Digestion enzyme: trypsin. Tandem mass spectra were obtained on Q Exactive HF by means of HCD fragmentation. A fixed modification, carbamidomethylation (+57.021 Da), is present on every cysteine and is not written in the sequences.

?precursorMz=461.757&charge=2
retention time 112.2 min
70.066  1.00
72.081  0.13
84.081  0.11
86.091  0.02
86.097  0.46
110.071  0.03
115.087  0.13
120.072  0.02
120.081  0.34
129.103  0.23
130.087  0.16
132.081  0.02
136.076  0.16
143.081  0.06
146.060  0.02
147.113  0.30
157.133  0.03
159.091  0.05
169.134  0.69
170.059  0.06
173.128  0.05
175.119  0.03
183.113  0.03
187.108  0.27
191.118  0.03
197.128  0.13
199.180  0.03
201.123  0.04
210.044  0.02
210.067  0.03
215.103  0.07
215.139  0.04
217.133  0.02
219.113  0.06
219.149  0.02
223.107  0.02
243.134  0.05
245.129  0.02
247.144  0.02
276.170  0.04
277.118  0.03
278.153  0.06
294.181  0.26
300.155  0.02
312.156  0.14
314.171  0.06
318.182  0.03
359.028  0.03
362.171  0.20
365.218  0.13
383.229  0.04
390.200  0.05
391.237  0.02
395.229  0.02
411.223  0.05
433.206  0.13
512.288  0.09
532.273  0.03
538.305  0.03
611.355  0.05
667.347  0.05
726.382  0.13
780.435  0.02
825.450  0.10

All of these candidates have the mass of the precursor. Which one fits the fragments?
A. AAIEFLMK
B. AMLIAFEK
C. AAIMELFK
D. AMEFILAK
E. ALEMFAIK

A
Tally of matched b and y ions: 8 for A, 1 for B, 5 for C, 1 for D and 2 for E.

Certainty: good, 95%
Labelled peaks:
| m/z | ion |
|---|---|
| 84.081 | imm. K-NH3 |
| 86.097 | imm. L/I |
| 115.087 | a2+ |
| 120.081 | imm. F |
| 129.103 | y1-H2O+ |
| 130.087 | y1-NH3+ |
| 143.081 | b2+ |
| 147.113 | y1+ |
| 278.153 | y2+ |
| 314.171 | internal AIE |
| 390.200 | internal IEF |
| 391.237 | y3+ |
| 532.273 | b5+ |
| 538.305 | y4+ |
| 667.347 | y5+ |
| 780.435 | y6+ |
Probable co-eluting peptide: PVDVFAFK, charge 2, m/z 461.76; its peaks: b2+ 197.128, y2+ 294.181, b3+ 312.156, y3+ 365.218, b4+ 411.223, y4+ 512.288, y5+ 611.355, y6+ 726.382, y7+ 825.450